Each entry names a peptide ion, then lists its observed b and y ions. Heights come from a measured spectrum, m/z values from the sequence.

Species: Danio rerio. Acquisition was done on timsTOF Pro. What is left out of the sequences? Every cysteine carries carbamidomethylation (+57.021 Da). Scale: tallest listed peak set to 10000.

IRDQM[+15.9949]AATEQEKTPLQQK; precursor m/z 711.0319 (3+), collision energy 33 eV
add_peak(275.171, 2778) y2
add_peak(330.660, 1746) b5++
add_peak(366.179, 6665) b6++
add_peak(385.219, 4683) b3
add_peak(401.697, 4126) b7++
add_peak(403.230, 1508) y3
add_peak(421.758, 4919) y7++
add_peak(452.221, 4761) b8++
add_peak(486.280, 1984) y8++
add_peak(513.278, 3254) b4
add_peak(516.314, 3650) y4
add_peak(516.743, 2856) b9++
add_peak(550.309, 7065) y9++
add_peak(580.772, 1031) b10++
add_peak(613.367, 10000) y5
add_peak(614.830, 4919) y10++
add_peak(660.313, 2063) b5
add_peak(665.354, 2856) y11++
add_peak(700.873, 5952) y12++
add_peak(709.341, 5796) b12++
add_peak(714.414, 3254) y6
add_peak(731.350, 1984) b6
add_peak(736.391, 2778) y13++
add_peak(759.865, 2301) b13++
add_peak(802.388, 2698) b7
add_peak(809.909, 3967) y14++
add_peak(842.509, 1666) y7
add_peak(864.933, 5479) b15++
add_peak(903.435, 3491) b8
add_peak(928.962, 3809) b16++
add_peak(931.452, 873) y16++
add_peak(971.552, 714) y8
add_peak(992.991, 4365) b17++
add_peak(1032.478, 1984) b9
add_peak(1099.611, 3650) y9
add_peak(1160.536, 1984) b10
add_peak(1228.653, 3174) y10

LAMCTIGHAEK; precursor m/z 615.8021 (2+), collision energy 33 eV
add_peak(276.155, 378) y2
add_peak(316.169, 3186) b3
add_peak(347.193, 2264) y3
add_peak(476.200, 1510) b4
add_peak(484.251, 4548) y4
add_peak(541.273, 2432) y5
add_peak(577.247, 566) b5
add_peak(654.357, 7212) y6
add_peak(690.331, 231) b6
add_peak(747.353, 1761) b7
add_peak(755.405, 10000) y7
add_peak(884.412, 1132) b8
add_peak(915.435, 8198) y8
add_peak(955.449, 461) b9
add_peak(1046.476, 3103) y9
add_peak(1084.491, 189) b10
add_peak(1117.513, 1362) y10

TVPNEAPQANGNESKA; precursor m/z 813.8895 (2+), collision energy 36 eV
add_peak(305.182, 5444) y3
add_peak(412.219, 6201) b4
add_peak(434.225, 3672) y4
add_peak(541.262, 7847) b5
add_peak(605.289, 4810) y6
add_peak(612.299, 4810) b6
add_peak(719.332, 10000) y7
add_peak(790.369, 2532) y8
add_peak(908.447, 2659) b9
add_peak(918.428, 1266) y9
add_peak(1015.480, 4177) y10
add_peak(1022.490, 3037) b10
add_peak(1086.517, 2913) y11
add_peak(1329.603, 1266) y13
add_peak(1426.656, 2532) y14

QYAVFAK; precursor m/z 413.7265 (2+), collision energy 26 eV
add_peak(218.150, 5674) y2
add_peak(363.166, 9702) b3
add_peak(365.218, 10000) y3
add_peak(462.235, 4626) b4
add_peak(464.287, 7461) y4
add_peak(535.324, 9404) y5
add_peak(680.340, 4924) b6
add_peak(698.387, 4478) y6

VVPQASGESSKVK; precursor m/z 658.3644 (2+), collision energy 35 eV
add_peak(246.181, 6260) y2
add_peak(374.276, 2277) y3
add_peak(424.255, 4473) b4
add_peak(461.308, 2114) y4
add_peak(495.293, 3901) b5
add_peak(548.340, 1951) y5
add_peak(677.383, 4714) y6
add_peak(734.404, 4146) y7
add_peak(821.436, 5122) y8
add_peak(855.421, 2195) b9
add_peak(892.473, 10000) y9
add_peak(1020.532, 4309) y10
add_peak(1117.585, 3008) y11

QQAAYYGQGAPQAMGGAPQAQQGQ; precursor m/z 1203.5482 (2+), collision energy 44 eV
add_peak(328.162, 4453) b3
add_peak(332.156, 3430) y3
add_peak(399.199, 3503) b4
add_peak(460.215, 4307) y4
add_peak(531.252, 3140) y5
add_peak(562.262, 7373) b5
add_peak(659.311, 1970) y6
add_peak(725.325, 5986) b6
add_peak(756.364, 10000) y7
add_peak(782.347, 2043) b7
add_peak(827.401, 803) y8
add_peak(884.422, 1533) y9
add_peak(910.405, 1678) b8
add_peak(941.444, 3870) y10
add_peak(967.427, 3577) b9
add_peak(1038.464, 4233) b10
add_peak(1072.484, 1387) y11
add_peak(1143.521, 2920) y12
add_peak(1263.575, 657) b12
add_peak(1334.612, 657) b13
add_peak(1368.632, 1678) y14
add_peak(1465.653, 1460) b14
add_peak(1522.674, 657) b15
add_peak(1650.733, 730) b17

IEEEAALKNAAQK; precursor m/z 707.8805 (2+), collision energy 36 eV
add_peak(243.134, 8638) b2
add_peak(275.171, 3091) y2
add_peak(346.208, 4546) y3
add_peak(372.177, 8184) b3
add_peak(417.246, 5728) y4
add_peak(501.219, 8271) b4
add_peak(531.289, 8091) y5
add_peak(572.256, 4727) b5
add_peak(643.293, 4363) b6
add_peak(659.383, 8452) y6
add_peak(756.377, 4182) b7
add_peak(772.468, 10000) y7
add_peak(843.505, 3999) y8
add_peak(884.472, 818) b8
add_peak(914.542, 5093) y9
add_peak(998.515, 2273) b9
add_peak(1043.584, 6636) y10
add_peak(1069.552, 909) b10
add_peak(1140.589, 4182) b11
add_peak(1172.627, 1091) y11
add_peak(1301.670, 818) y12

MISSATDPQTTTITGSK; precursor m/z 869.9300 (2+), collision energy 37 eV
add_peak(234.145, 1526) y2
add_peak(245.132, 6611) b2
add_peak(291.166, 6611) y3
add_peak(332.164, 7798) b3
add_peak(392.214, 3389) y4
add_peak(490.233, 10000) b5
add_peak(505.298, 3728) y5
add_peak(591.281, 6948) b6
add_peak(606.346, 9150) y6
add_peak(706.308, 3899) b7
add_peak(707.393, 1694) y7
add_peak(803.360, 7119) b8
add_peak(808.441, 5254) y8
add_peak(936.500, 3728) y9
add_peak(1032.467, 3052) b10
add_peak(1033.552, 2203) y10
add_peak(1148.579, 2034) y11
add_peak(1234.562, 1694) b12
add_peak(1249.627, 3728) y12

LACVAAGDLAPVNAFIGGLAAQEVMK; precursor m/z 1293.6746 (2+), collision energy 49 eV
add_peak(377.222, 6353) y3
add_peak(506.264, 2703) y4
add_peak(515.265, 3513) b5
add_peak(586.302, 1216) b6
add_peak(634.323, 3647) y5
add_peak(643.323, 2703) b7
add_peak(705.360, 2837) y6
add_peak(758.350, 3918) b8
add_peak(871.434, 5137) b9
add_peak(942.471, 10000) b10
add_peak(946.503, 6890) y9
add_peak(1003.524, 1487) y10